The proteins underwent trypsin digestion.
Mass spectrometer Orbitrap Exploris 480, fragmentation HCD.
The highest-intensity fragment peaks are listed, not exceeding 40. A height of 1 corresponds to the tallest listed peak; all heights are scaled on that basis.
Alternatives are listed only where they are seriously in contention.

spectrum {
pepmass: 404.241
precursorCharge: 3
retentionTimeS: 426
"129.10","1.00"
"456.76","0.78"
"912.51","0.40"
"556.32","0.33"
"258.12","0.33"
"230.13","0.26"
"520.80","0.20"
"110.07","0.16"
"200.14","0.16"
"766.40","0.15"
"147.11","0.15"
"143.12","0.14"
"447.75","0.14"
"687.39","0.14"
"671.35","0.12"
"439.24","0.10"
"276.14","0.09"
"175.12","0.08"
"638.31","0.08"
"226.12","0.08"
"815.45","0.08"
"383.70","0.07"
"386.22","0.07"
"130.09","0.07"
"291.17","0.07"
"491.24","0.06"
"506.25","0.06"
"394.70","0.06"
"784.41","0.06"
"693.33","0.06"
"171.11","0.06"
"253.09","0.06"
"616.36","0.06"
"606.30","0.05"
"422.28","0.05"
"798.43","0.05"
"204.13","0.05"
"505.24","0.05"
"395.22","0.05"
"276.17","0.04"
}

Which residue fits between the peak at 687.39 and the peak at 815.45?
Gap of 128.06 observed, consistent with residue mass 128.06 for glutamine (Q).

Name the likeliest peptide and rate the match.
VAKPQAGHFKK
Reliability: 0.99

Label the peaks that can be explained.
y1-H2O at 129.10; y8 2+ at 456.76; y8 at 912.51; y10 2+ at 556.32; y9 2+ at 520.80; imm(H) at 110.07; internal AK at 200.14; y1 at 147.11; a2 at 143.12; y6 at 687.39; internal PQAGHF at 638.31; internal PQ at 226.12; y7 at 815.45; b8-H2O 2+ at 386.22; y1-NH3 at 130.09; internal PQAGH at 491.24; b2 at 171.11; y5 at 616.36; y3 at 422.28; y7-NH3 at 798.43; b8 2+ at 395.22; internal FK at 276.17

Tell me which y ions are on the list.
y1, y3, y5, y6, y7, y8, y9 and y10.

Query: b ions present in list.
b2 and b8.

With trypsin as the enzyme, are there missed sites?
n = 1; after K10.

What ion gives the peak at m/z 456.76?
The signal at m/z 456.76 is annotated y8 2+: the last 8 residues (PQAGHFKK), charge 2+.